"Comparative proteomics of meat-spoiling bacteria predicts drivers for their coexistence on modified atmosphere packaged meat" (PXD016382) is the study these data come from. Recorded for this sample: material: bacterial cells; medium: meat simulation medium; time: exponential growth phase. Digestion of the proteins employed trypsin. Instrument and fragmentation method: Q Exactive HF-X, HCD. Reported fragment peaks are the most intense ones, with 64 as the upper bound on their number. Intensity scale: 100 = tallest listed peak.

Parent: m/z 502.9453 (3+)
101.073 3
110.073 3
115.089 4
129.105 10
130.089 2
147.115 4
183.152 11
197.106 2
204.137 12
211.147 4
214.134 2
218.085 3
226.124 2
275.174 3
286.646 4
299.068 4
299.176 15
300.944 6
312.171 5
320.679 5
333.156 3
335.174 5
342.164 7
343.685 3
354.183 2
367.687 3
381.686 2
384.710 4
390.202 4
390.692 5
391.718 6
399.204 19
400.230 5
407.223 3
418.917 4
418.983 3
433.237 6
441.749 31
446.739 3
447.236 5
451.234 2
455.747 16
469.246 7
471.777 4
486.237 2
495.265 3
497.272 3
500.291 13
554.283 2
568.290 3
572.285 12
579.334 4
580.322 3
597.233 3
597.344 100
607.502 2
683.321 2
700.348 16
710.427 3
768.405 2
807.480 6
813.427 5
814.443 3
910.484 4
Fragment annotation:
- 147.115: y1
- 275.174: y2
- 500.291: y4
- 597.344: y5
- 299.176: y5^2+
- 710.427: y6
- 807.480: y7
- 214.134: b2
- 572.285: b5
- 286.646: b5^2+
- 700.348: b6
- 399.204: b7^2+
- 910.484: b8
- 455.747: b8^2+
- 129.105: y1-H2O
- 130.089: y1-NH3
- 580.322: y5-NH3
- 197.106: b2-NH3
- 554.283: b5-H2O
- 683.321: b6-NH3
- 342.164: b6-NH3^2+
- 390.202: b7-H2O^2+
- 390.692: b7-NH3^2+
- 446.739: b8-H2O^2+
- 447.236: b8-NH3^2+
- 495.265: b9-H2O^2+
- 497.272: p-NH3^3+
- 183.152: internal PL-CO
- 211.147: internal PL
- 226.124: internal QP
- 354.183: internal PQQ
- 451.234: internal PPQQ
- 101.073: imm(Q)
Peptide call: GRKDDQPLPPQQK [high, 99%]
Chemical formula: C64H107N21O21; Calculated monoisotopic mass: 1505.7950 Da; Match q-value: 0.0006; Precursor neutral mass: 1505.814 Da; Order not fixed by the main ion series: G1-R2, K3-D5, P10-Q11